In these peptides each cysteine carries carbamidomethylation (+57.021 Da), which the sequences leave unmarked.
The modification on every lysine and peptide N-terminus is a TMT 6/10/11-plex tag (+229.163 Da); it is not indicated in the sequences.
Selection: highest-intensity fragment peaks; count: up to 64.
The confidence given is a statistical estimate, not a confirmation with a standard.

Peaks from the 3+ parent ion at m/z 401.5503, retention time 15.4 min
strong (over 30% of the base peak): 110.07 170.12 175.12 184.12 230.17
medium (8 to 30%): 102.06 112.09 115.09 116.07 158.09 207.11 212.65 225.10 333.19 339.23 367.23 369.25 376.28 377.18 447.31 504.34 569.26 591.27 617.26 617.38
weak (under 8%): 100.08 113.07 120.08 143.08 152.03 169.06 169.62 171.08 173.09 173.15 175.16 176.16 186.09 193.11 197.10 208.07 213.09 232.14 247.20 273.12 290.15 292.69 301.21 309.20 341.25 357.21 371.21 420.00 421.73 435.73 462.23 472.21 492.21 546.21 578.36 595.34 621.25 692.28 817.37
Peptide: RPEEETGR (0.99)
Calculated monoisotopic mass: 1201.6254 Da; Precursor mass error: +3.0 ppm; Explained intensity: 29%; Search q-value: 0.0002
Assignments: 102.06 is imm E; 112.09 is imm R-17; 158.09 is y1-17; 175.12 is y1; 230.17 is cleaved tag; 232.14 is y2; 333.19 is y3; 371.21 is b4^2+; 435.73 is b5^2+; 462.23 is y4; 591.27 is y5; 595.34 is b3-17; 817.37 is y7

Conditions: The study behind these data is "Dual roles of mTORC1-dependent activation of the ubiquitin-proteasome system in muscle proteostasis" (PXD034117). The sample was taken from Mus musculus. Recorded for this sample: material: skeletal muscle. Enzyme used for proteolysis: trypsin. The spectra were recorded on Q Exactive HF.